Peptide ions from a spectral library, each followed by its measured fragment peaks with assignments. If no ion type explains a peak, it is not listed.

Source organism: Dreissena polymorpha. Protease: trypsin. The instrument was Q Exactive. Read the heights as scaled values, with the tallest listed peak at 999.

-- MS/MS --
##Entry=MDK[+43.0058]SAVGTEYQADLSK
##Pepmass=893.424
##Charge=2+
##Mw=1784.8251
Product m/z  Rel. Int.  label
129.102  309  y1-H2O
130.086  36  y1-NH3
136.076  102  Imm-Y
147.112  132  y1
159.077  32  SA internal
219.080  37  a2
234.144  194  y2
240.134  33  SAV-H2O internal
247.075  117  b2
258.143  32  SAV internal
293.113  58  EY internal
315.130  31  QAD internal
347.228  180  y3
401.148  146  b3-NH3
418.175  250  b3
462.256  146  y4
487.191  43  b4-H2O
488.180  36  b4-NH3
533.294  250  y5
558.235  43  b5-H2O
576.242  42  b5
644.327  50  y6-NH3
661.349  143  y6
824.410  223  y7
953.456  134  y8
1054.506  183  y9
1093.523  102  y10-H2O
1111.527  999  y10
1125.489  56  b10
1210.598  413  y11
1281.633  171  y12
1368.662  251  y13
Match confidence: probable